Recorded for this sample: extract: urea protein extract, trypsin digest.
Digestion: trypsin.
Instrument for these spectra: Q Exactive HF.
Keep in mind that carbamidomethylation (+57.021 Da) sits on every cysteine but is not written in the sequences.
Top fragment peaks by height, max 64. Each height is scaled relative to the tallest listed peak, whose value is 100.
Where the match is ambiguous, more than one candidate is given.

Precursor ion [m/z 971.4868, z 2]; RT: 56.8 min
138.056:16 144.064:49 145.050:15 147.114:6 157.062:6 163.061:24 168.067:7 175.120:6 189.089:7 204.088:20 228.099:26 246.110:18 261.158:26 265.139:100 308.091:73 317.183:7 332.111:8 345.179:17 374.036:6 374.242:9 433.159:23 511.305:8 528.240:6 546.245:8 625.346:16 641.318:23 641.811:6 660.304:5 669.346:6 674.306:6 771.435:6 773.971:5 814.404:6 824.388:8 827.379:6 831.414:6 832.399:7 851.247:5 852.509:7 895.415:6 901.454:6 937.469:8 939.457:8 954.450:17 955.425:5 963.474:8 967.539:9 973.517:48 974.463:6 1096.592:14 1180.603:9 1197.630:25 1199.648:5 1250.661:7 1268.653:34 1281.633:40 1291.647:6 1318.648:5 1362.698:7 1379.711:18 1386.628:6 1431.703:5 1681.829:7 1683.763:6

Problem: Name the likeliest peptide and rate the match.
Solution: TSEDLQATEDKVNHLNK [99%]

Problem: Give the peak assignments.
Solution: {"y(1)": 147.11, "y(2)": 261.16, "y(3)": 374.24, "y(4)": 511.31, "y(5)": 625.35, "y(7)": 852.51, "y(8)": 967.54, "y(9)": 1096.59, "y(10)": 1197.63, "y(11)": 1268.65, "b(2)": 189.09, "b(4)": 433.16, "b(5)": 546.25, "b(6)": 674.31, "b(15)": 1681.83, "y(10)-NH3": 1180.60, "y(11)-H2O": 1250.66, "y(12)-NH3": 1379.71, "b(5)-H2O": 528.24, "b(15)-H2O 2+": 832.40, "internal SED": 332.11}